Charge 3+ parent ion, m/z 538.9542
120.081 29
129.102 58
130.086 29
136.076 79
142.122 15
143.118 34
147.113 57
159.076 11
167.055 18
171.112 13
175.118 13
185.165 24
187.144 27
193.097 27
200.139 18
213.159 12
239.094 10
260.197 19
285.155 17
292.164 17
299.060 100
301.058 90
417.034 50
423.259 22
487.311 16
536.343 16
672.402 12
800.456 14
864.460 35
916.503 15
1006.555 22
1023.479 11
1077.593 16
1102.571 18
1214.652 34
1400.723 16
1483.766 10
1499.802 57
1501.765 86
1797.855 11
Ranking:
- LTADHAGAENVIYLK [high, 99%]
Modified residues: none
Elemental formula: C72H115N19O23
Precursor mass error: -0.3 ppm
Matched intensity: 41%
Precursor neutral mass: 1613.841 Da
Order not shown by the fragments: A3-D4, G7-V11
Assignments:
m/z 1501.765: y14
m/z 136.076: imm. Y
m/z 129.102: y1-H2O
m/z 147.113: y1
m/z 1214.652: y11
m/z 130.086: y1-NH3
m/z 187.144: a2
m/z 1006.555: y9
m/z 423.259: y3
m/z 260.197: y2
m/z 1400.723: y13
m/z 536.343: y4
m/z 1077.593: y10

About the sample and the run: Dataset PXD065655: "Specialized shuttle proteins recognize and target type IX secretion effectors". The sample is from Flavobacterium johnsoniae. Sample conditions: strain: CJ1827 (streptomycin-resistant derivative of ATCC 17061); material: cell lysate; medium: Casitone Yeast Extract (CYE); extract: anti-GFP co-immunoprecipitation after DSSO cross-linking. The digestion used trypsin. Data acquired on Q Exactive Plus. Fragment m/z values are singly charged equivalents where a charge could be assigned, and as recorded otherwise.